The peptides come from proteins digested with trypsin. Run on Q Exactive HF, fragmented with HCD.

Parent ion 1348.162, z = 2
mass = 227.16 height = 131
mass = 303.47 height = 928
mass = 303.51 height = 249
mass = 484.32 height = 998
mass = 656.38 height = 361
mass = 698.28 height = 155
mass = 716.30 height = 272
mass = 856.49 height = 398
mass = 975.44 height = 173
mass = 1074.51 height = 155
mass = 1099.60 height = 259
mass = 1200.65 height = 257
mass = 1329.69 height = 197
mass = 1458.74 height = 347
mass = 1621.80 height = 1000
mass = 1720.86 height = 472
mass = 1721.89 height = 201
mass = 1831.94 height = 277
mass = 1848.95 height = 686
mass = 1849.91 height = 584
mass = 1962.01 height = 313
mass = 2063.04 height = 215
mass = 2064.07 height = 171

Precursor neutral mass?
2694.309 Da [(m/z − 1.00728) × 2].

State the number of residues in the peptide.
The peptide is 25 residues long.

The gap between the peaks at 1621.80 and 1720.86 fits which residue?
The spacing of 99.06 matches valine (V), whose residue mass is 99.07.

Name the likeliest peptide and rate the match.
- LEGDM(ox)ATIQVYEETSGVTVGDPVLR, 99%

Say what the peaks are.
484.32 y4
656.38 y6
856.49 y8
1099.60 y11
1200.65 y12
1329.69 y13
1458.74 y14
1621.80 y15
1720.86 y16
1848.95 y17
1962.01 y18
2063.04 y19
975.44 b9
1074.51 b10
1831.94 y17-NH3
716.30 b7-H2O

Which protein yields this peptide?
V-type proton ATPase catalytic subunit A isoform 1 (Vha68-1, P48602), residues 55 to 79; number of other genes with the same peptide: 1.

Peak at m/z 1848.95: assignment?
At m/z 1848.95 the ion is y17, which denotes the last 17 residues (QVYEETSGVTVGDPVLR), charge 1+.

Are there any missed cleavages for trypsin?
Zero.

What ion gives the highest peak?
The peak at m/z 1621.80 is y15: the last 15 residues (YEETSGVTVGDPVLR), charge 1+.